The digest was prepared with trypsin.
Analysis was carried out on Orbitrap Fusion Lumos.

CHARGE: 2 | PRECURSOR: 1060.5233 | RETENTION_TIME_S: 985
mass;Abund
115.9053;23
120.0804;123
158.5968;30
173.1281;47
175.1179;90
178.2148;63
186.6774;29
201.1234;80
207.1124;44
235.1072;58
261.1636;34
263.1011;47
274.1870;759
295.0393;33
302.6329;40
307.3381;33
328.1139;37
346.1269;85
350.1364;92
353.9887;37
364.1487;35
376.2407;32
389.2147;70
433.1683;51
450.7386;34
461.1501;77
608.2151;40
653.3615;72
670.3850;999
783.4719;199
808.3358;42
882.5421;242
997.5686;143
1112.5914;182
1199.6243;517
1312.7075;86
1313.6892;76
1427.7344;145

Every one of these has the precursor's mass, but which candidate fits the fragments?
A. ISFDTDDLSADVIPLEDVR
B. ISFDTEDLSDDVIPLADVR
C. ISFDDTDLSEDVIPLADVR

It's B: ISFDTEDLSDDVIPLADVR. Totals of matched b and y ions: 4 for A, 13 for B and 8 for C.

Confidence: 99%
What each peak is:
imm. F	120.0804
a2+	173.1281
y1+	175.1179
b2+	201.1234
internal SF-CO	207.1124
internal SF	235.1072
internal FD	263.1011
y2+	274.1870
internal DTE-H2O	328.1139
internal DTE	346.1269
internal SFD	350.1364
internal FDT	364.1487
y3+	389.2147
internal DTED	461.1501
y6-NH3+	653.3615
y6+	670.3850
y7+	783.4719
b7+	808.3358
y8+	882.5421
y9+	997.5686
y10+	1112.5914
y11+	1199.6243
y12+	1312.7075
y13+	1427.7344